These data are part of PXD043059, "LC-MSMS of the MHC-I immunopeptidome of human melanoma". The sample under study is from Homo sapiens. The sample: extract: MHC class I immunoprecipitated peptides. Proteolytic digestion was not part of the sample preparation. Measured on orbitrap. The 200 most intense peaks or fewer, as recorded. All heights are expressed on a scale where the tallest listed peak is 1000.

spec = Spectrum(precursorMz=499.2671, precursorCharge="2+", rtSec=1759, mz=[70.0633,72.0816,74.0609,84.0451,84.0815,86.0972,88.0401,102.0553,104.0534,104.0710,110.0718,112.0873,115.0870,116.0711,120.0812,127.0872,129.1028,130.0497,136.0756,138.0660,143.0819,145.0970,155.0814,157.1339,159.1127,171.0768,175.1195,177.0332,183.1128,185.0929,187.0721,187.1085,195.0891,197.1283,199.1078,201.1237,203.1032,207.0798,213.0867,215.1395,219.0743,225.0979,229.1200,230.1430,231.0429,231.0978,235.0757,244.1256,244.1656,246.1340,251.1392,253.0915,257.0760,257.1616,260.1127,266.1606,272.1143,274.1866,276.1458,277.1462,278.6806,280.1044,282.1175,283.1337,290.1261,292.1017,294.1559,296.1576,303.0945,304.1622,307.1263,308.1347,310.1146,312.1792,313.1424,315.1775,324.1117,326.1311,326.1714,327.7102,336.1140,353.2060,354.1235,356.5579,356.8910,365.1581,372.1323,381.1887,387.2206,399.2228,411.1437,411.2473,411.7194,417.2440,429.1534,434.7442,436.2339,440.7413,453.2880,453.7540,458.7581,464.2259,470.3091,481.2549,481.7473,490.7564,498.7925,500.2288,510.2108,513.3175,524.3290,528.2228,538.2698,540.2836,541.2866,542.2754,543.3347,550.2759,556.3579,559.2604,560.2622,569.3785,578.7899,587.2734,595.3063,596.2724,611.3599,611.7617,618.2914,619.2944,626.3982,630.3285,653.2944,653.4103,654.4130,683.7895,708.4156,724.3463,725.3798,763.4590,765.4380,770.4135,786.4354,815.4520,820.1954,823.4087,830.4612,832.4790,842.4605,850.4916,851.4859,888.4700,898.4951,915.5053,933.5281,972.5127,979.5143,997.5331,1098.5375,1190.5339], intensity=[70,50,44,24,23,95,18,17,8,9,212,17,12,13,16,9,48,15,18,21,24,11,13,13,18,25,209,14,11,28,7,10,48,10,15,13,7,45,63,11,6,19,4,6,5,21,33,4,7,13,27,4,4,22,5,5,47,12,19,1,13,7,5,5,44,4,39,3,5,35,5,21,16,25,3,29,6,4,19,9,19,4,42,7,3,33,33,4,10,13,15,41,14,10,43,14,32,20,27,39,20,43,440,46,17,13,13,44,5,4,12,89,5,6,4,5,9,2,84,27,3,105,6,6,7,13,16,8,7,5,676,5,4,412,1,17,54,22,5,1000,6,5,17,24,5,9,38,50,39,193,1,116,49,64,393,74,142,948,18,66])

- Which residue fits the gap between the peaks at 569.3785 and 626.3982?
  Here the gap is 57.0197, a match for glycine (G) with its residue mass of 57.0215.

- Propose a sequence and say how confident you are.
  M(+15.99)SHGVPVVR, 99%

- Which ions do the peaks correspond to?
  {"175.1195": "y1", "274.1866": "y2", "470.3091": "y4", "569.3785": "y5", "626.3982": "y6", "763.4590": "y7", "850.4916": "y8", "235.0757": "b2", "372.1323": "b3", "429.1534": "b4", "528.2228": "b5", "313.1424": "b6++", "724.3463": "b7", "823.4087": "b8", "257.1616": "y2-NH3", "453.2880": "y4-NH3", "832.4790": "y8-H2O", "171.0768": "b2-CH4SO", "308.1347": "b3-CH4SO", "354.1235": "b3-H2O", "365.1581": "b4-CH4SO", "411.1437": "b4-H2O", "464.2259": "b5-CH4SO", "510.2108": "b5-H2O", "207.0798": "a2", "500.2288": "a5", "490.7564": "precursor-NH3++", "997.5331": "precursor", "195.0891": "HG internal", "197.1283": "VP internal", "225.0979": "SH internal", "282.1175": "SHG internal", "294.1559": "HGV internal", "381.1887": "SHGV internal", "70.0633": "immonium P", "72.0816": "immonium V", "104.0534": "immonium M", "110.0718": "immonium H", "112.0873": "immonium R-NH3"}

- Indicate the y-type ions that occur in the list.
  y1, y2, y4, y5, y6, y7 and y8.